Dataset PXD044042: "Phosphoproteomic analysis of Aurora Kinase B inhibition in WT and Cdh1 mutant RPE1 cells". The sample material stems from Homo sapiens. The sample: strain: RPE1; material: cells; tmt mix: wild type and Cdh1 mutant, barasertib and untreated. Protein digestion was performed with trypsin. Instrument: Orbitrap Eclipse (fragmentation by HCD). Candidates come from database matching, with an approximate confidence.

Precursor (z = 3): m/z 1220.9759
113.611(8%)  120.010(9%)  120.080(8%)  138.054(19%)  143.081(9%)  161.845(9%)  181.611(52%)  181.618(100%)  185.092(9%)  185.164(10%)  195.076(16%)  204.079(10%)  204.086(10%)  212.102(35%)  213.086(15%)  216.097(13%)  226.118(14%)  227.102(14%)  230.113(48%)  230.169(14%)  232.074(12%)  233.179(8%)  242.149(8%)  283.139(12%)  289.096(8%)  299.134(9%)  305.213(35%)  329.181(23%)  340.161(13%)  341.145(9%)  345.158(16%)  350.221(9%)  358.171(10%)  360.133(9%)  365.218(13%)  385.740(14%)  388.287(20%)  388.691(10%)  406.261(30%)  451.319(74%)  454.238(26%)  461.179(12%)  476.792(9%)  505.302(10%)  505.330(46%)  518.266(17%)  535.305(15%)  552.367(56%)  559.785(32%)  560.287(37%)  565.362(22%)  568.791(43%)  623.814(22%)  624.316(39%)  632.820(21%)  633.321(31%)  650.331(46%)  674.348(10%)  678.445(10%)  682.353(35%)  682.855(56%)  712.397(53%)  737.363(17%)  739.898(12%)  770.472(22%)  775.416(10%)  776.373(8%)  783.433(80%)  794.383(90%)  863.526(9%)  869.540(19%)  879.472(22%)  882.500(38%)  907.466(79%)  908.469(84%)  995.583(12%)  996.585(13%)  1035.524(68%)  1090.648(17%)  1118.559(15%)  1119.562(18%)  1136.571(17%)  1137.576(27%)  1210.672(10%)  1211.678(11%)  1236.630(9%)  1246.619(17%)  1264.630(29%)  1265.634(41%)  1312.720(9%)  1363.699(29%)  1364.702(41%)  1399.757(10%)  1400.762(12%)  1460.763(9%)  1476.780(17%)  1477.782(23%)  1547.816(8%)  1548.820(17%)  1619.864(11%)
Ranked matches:
#1 (+304.21)-TEDSGLQTQVIAAATQC(+57.02)ALSTSQLVAC(+57.02)TK(+304.21) | 0.99
Modified residues: a TMTpro tag on the N-terminus, carbamidomethylation on C17, carbamidomethylation on C27 and a TMTpro tag on K29; Chemical formula: C141[13C]14H264N38[15N]4O54S2; Explained intensity: 50%; Protein match: Talin-1 (TLN1, Q9Y490); Organism: Homo sapiens; Observed mass: 3659.906 Da
Explained peaks:
451.319	y1
552.367	y2
712.397	y3
783.433	y4
882.500	y5
995.583	y6
1210.672	y8
406.261	b1
535.305	b2
650.331	b3
737.363	b4
794.383	b5
907.466	b6
1035.524	b7
1136.571	b8
1264.630	b9
1363.699	b10
1476.780	b11
1547.816	b12
776.373	b5-H2O
1118.559	b8-H2O
1246.619	b9-H2O
879.472	a6
1236.630	a9
329.181	internal-TQV
340.161	internal-QTQ-H2O
345.158	internal-C(+57.02)AL
358.171	internal-QTQ
360.133	internal-QC(+57.02)A
461.179	internal-ATQC(+57.02)
305.213	whole tag
908.469	b6 isotope
996.585	y6 isotope
1119.562	b8-H2O isotope
1211.678	y8 isotope
1265.634	b9 isotope
1364.702	b10 isotope
1477.782	b11 isotope